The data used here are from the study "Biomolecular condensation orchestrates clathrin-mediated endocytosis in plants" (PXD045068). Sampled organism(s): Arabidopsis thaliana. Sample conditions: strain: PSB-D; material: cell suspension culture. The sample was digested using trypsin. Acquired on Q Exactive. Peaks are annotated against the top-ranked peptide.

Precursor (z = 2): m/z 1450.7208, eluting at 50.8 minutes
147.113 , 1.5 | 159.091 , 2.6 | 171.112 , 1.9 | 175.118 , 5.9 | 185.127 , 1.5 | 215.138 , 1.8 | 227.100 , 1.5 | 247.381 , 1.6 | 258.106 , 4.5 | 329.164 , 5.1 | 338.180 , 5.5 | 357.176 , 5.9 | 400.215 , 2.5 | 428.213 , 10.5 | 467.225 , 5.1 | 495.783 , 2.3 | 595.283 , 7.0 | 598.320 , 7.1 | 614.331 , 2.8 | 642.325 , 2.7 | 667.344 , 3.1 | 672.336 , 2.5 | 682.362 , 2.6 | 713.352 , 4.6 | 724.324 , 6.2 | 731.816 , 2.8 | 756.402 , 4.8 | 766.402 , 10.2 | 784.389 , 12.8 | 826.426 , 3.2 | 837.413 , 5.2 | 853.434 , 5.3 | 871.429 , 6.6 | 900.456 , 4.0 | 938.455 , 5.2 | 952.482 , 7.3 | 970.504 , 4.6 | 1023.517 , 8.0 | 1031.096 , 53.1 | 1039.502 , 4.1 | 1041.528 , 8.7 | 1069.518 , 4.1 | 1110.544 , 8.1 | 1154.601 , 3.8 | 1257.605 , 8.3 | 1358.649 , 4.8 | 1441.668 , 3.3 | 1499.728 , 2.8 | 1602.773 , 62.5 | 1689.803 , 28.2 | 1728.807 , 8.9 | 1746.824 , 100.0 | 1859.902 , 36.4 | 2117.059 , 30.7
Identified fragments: 175.118 = y1, 338.180 = y2, 467.225 = y3, 595.283 = y4, 724.324 = y5, 837.413 = y6, 938.455 = y7, 1039.502 = y8, 1110.544 = y9, 1257.605 = y10, 1358.649 = y11, 1602.773 = y13, 1689.803 = y14, 1746.824 = y15, 1859.902 = y16, 2117.059 = y19, 258.106 = b3, 357.176 = b4, 428.213 = b5, 598.320 = b7, 784.389 = b8, 871.429 = b9, 970.504 = b10, 1041.528 = b11, 1154.601 = b12, 1728.807 = y15-H2O, 952.482 = b10-H2O, 1023.517 = b11-H2O, 400.215 = a5, 756.402 = a8, 171.112 = int(VA), 185.127 = int(AL), 215.138 = int(TL), 159.091 = W immonium
Top candidate: AADVALGWSVALGSPFTFATTLEQEYR (prob. 99%)
PTMs: none; Calculated monoisotopic mass: 2899.4392 Da; Matched intensity: 78%; Bond coverage: 22 of 26; Measured neutral mass: 2899.427 Da